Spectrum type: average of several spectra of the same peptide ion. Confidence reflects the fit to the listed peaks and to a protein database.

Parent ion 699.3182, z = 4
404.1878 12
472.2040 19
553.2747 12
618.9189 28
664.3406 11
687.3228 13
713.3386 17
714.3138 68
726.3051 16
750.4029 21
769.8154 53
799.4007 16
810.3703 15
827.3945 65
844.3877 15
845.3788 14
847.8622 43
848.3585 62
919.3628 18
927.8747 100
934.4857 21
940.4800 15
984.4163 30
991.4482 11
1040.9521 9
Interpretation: YFFQQLIC[+57.0215]GVSYC[+57.0215]HFMQIC[+57.0215]HR - 99%
PTMs: carbamidomethylation on C8, carbamidomethylation on C13 and carbamidomethylation on C19 | Chemical formula: C126H180N34O31S4 | Calculated monoisotopic mass: 2793.2437 Da
Fragment matches: 404.1878 = int FQQ, 472.2040 = y3, 618.9189 = y14^3+, 713.3386 = y5, 714.3138 = b5, 726.3051 = y10^2+, 769.8154 = y11^2+, 799.4007 = a6, 810.3703 = b6-NH3, 827.3945 = b6, 844.3877 = y6, 845.3788 = y6 M+1, 847.8622 = y13^2+, 848.3585 = y13^2+ M+1, 919.3628 = y14-NH3^2+, 927.8747 = y14^2+, 940.4800 = b7, 984.4163 = y15^2+, 991.4482 = y7, 1040.9521 = y16^2+

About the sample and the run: Organism: Zea mays. Which fragmentation method? CID.